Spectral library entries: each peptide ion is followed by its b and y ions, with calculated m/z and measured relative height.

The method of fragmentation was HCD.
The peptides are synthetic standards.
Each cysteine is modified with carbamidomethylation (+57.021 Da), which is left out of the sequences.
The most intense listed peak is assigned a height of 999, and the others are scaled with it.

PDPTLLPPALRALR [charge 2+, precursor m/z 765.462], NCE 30
175.119	31 y1
213.087	13 b2
310.140	7 b3
411.187	9 b4
447.288	40 y8++
524.271	27 b5
659.422	999 y12++
716.935	9 y13++
796.515	9 y7
893.568	124 y8
1006.652	21 y9
1119.736	8 y10
1355.805	9 b13

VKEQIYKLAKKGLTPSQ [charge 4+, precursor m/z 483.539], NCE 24
147.076	137 y1
228.171	40 b2
234.108	7 y2
243.140	8 b4++
331.161	12 y3
357.213	16 b3
432.209	7 y4
445.261	15 b7++
445.266	15 y12+++
465.274	31 y9++
482.961	74 y13+++
500.648	13 b13+++
501.803	19 b8++
534.331	185 b14+++
566.682	143 b15+++
595.693	999 b16+++
598.356	19 b5
601.369	30 b10++
611.359	12 y16+++
761.419	15 b6
800.993	42 b14++

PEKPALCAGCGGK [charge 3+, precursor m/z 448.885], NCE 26
147.113	207 y1
204.134	165 y2
227.103	157 b2
261.156	72 y3
275.126	47 y6++
318.689	347 b6++
355.141	297 y7++
355.198	95 b3
398.705	269 b7++
411.683	183 y8++
434.223	257 b8++
478.208	648 y5
495.728	228 y10++
523.287	126 b5
549.245	999 y6
559.776	403 y11++
571.260	88 b11++
599.771	83 b12++
624.297	424 y12++
636.372	123 b6
709.276	714 y7
822.360	81 y8
990.450	152 y10

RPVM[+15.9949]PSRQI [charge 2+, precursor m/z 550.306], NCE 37
132.102	205 y1
250.636	93 b4++
254.161	185 b2
260.160	192 y2
353.230	530 b3
416.262	227 y3
420.729	640 b7++
472.255	156 y8++
484.758	269 b8++
500.265	793 b4
503.294	111 y4
600.346	999 y5
747.382	174 y6
846.450	180 y7
943.503	436 y8

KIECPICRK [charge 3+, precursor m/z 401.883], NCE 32
147.113	95 y1
232.126	34 y3++
242.186	41 b2
266.133	8 b4++
288.668	12 y4++
303.214	64 y2
337.194	271 y5++
371.229	111 b3
417.210	297 y6++
463.245	999 y3
481.731	105 y7++
529.268	9 b8++
531.260	229 b4
538.273	185 y8++
576.329	234 y4
628.312	30 b5
673.381	791 y5
833.412	220 y6
962.455	78 y7

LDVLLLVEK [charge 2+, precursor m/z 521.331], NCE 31
147.113	104 y1
229.118	841 b2
276.155	242 y2
328.187	497 b3
375.224	389 y3
407.276	20 y7++
441.271	239 b4
488.308	396 y4
554.355	184 b5
601.392	826 y5
667.439	22 b6
714.476	999 y6
813.544	959 y7
928.571	762 y8

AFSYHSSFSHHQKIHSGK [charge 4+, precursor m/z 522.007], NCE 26
147.113	30 y1
219.113	68 b2
291.166	19 y3
399.235	15 y7++
428.225	18 y4
467.764	35 y8++
493.920	14 y13+++
539.606	119 y14+++
593.961	46 y15+++
622.971	999 y16+++
653.344	27 y11++
671.994	331 y17+++
696.860	21 y12++
740.376	99 y13++
808.906	69 y14++

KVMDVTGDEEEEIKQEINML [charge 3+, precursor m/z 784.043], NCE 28
132.102	486 y1
263.142	645 y2
377.185	138 y3
488.226	155 b9++
559.300	136 y9++
573.307	280 b5
674.354	242 b6
846.403	250 b8
866.409	321 b15++
875.466	193 y7
930.930	853 b16++
987.472	708 b17++
1044.494	999 b18++
1104.488	191 b10
1110.014	200 b19++
1233.530	205 b11
1362.573	166 b12
1475.657	207 b13